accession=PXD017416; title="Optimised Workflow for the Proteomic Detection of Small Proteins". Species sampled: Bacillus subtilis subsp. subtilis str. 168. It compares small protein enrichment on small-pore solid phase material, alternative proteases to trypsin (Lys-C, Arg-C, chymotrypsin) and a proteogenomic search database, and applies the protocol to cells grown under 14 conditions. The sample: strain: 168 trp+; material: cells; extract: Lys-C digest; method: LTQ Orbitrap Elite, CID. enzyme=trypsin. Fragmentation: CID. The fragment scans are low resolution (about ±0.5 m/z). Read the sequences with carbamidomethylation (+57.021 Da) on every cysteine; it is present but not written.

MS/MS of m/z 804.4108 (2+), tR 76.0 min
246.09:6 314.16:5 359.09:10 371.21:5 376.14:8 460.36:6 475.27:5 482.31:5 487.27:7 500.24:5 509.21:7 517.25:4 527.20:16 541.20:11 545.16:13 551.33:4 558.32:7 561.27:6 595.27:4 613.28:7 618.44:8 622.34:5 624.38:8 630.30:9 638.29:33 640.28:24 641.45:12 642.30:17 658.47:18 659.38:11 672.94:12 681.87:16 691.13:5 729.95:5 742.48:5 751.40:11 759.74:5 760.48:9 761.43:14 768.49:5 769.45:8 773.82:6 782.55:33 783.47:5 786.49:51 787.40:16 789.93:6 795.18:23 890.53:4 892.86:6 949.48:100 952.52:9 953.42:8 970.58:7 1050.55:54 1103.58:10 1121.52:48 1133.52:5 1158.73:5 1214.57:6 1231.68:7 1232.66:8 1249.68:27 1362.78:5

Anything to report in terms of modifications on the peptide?
No, none to report.

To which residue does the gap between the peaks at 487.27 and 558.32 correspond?
Gap 71.05: alanine (A), residue mass 71.04.

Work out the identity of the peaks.
246.09 -> b(2); 359.09 -> b(3); 376.14 -> y(3); 475.27 -> y(4); 487.27 -> b(4); 541.20 -> b(5)-17; 558.32 -> b(5); 561.27 -> y(10)^2; 638.29 -> y(5); 642.30 -> b(6)-17; 672.94 -> y(12)-18^2; 681.87 -> y(12)^2; 751.40 -> y(6); 795.18 -> p-18^2; 949.48 -> y(8); 952.52 -> b(9)-18; 970.58 -> b(9); 1050.55 -> y(9); 1103.58 -> y(10)-18; 1121.52 -> y(10); 1133.52 -> b(10); 1214.57 -> b(11)-18; 1231.68 -> y(11)-18; 1249.68 -> y(11); 1362.78 -> y(12)

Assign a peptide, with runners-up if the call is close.
1. MNIQATPTIYVNDK	0.99

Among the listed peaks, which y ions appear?
y3, y4, y5, y6, y8, y9, y10, y11 and y12.